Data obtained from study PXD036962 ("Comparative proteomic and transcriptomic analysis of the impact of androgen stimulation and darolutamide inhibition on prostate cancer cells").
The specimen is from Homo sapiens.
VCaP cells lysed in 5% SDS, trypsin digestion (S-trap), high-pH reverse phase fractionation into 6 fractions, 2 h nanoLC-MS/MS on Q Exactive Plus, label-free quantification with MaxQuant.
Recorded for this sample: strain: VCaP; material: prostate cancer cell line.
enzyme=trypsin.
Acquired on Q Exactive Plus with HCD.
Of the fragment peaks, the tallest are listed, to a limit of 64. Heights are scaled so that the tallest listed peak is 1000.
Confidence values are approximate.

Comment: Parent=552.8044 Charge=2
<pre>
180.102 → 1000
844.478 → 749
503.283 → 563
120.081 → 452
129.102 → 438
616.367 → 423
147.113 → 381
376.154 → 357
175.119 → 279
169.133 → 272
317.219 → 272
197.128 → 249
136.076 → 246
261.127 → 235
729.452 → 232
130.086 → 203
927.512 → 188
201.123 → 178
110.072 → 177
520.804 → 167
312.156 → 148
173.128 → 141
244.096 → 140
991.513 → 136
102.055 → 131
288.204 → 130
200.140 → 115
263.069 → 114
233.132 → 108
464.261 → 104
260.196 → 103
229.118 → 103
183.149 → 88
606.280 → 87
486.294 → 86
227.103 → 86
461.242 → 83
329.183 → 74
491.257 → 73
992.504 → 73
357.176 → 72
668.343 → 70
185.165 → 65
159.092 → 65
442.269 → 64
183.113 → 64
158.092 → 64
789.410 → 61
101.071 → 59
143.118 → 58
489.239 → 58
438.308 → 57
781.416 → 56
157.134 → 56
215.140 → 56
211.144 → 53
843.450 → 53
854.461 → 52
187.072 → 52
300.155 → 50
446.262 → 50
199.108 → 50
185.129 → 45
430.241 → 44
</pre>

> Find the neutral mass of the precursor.
Subtract 1.00728 from the m/z and multiply the result by 2: 1103.594 Da.

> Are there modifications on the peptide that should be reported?
Yes, it is modified: oxidation on M2.

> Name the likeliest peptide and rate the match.
- LM(ox)DLLGEGLK	0.99

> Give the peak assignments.
147.11 y1; 260.20 y2; 317.22 y3; 446.26 y4; 503.28 y5; 616.37 y6; 729.45 y7; 844.48 y8; 991.51 y9; 261.13 b2; 376.15 b3; 489.24 b4; 129.10 y1-H2O; 130.09 y1-NH3; 927.51 y9-CH4SO; 197.13 b2-CH4SO; 312.16 b3-CH4SO; 233.13 a2; 461.24 a4; 520.80 prec-CH4SO^2; 300.16 internal LGE; 357.18 internal LGEG; 102.06 Imm-E

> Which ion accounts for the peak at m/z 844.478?
The ion y8 gives the peak at m/z 844.478; it corresponds to the last 8 residues (DLLGEGLK), charge 1+.

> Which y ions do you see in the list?
y1, y2, y3, y4, y5, y6, y7, y8 and y9.